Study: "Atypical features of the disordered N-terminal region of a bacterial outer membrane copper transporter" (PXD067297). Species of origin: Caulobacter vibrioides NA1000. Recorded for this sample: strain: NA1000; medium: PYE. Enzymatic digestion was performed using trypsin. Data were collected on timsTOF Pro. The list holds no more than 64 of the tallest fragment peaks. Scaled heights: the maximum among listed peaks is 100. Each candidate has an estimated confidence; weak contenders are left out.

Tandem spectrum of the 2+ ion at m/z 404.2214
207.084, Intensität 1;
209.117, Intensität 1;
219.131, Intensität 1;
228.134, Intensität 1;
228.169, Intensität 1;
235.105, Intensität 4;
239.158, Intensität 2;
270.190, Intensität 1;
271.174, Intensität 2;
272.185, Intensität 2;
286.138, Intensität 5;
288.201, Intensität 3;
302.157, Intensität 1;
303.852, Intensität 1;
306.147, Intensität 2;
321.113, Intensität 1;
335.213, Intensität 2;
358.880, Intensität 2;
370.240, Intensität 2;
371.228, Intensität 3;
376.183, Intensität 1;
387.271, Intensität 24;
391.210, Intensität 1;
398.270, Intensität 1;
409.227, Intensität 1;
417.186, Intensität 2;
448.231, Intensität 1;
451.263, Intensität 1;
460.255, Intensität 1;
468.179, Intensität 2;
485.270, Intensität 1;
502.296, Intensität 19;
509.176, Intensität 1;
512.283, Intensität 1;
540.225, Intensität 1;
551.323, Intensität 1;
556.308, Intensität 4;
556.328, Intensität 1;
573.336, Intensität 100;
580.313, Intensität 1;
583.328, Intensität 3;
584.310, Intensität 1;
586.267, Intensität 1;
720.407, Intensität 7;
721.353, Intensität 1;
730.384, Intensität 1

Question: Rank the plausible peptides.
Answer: SFADVLR
Reliability: 99%

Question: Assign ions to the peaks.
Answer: b2 at 235.105 | y2-H2O at 270.190 | y2-NH3 at 271.174 | internal ADV at 286.138 | y2 at 288.201 | b3 at 306.147 | y3-NH3 at 370.240 | y3 at 387.271 | y4-NH3 at 485.270 | y4 at 502.296 | y5-NH3 at 556.308 | y5 at 573.336 | y6 at 720.407

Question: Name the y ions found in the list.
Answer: y2, y3, y4, y5 and y6.

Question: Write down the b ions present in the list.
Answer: b2 and b3.